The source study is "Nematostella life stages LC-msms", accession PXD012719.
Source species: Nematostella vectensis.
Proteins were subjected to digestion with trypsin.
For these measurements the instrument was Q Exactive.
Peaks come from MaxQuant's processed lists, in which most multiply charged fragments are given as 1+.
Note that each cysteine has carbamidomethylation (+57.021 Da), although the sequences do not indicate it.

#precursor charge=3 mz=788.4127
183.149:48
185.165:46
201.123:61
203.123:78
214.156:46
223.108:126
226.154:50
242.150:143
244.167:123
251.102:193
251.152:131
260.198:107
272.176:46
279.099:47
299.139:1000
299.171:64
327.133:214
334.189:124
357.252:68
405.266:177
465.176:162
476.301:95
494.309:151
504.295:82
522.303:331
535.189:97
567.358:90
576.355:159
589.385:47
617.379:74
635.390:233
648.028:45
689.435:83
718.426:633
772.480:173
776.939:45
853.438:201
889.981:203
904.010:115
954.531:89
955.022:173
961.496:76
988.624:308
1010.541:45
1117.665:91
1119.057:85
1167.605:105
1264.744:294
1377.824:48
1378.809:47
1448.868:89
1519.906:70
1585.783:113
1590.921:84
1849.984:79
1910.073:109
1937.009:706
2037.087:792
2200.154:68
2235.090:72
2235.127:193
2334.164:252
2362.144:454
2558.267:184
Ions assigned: y2 +LK at 260.198; y8 at 988.624; y9 +E at 1117.665; y10 +F at 1264.744; y11 +L at 1377.824; y12 +A at 1448.868; y13 +A at 1519.906; y14 +A at 1590.921; y16++ +SE at 904.010; y17++ +T at 954.531; y18 +E at 2037.087; y19 +Y at 2200.154; b2 +YY at 327.133; y18-NH3++ at 1010.541; a2 at 299.139
Proposed peptide: YYETSEAAALFEPVKQYLLK
P(correct): 99%
Molecular formula: C112H167N23O33; Error: +2.8 ppm; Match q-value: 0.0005; Taxon: Nematostella vectensis; Observed mass: 2362.216 Da